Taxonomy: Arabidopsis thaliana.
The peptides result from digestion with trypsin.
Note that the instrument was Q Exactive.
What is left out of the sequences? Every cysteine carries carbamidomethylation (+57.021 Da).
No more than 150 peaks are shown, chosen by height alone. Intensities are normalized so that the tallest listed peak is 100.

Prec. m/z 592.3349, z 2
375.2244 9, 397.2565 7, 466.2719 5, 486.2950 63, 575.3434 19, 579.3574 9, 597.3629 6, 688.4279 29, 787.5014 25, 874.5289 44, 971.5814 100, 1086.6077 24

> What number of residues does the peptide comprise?
The peptide has 11 residues.

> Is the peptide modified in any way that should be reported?
Negative.

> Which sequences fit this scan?
PDPSVLSIVEK - high, 99%

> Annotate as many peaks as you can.
375.2244 [y3], 486.2950 [y9^2], 575.3434 [y5], 597.3629 [int. PSVLSI], 688.4279 [y6], 787.5014 [y7], 874.5289 [y8], 971.5814 [y9], 1086.6077 [y10]

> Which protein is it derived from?
Peroxisomal fatty acid beta-oxidation multifunctional protein AIM1 (AIM1, Q9ZPI6), residues 593 to 603; number of other genes with the same peptide: 1.

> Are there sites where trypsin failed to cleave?
None present.

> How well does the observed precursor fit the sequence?
The calculated value is m/z 592.3321, and the resulting error is +4.8 ppm.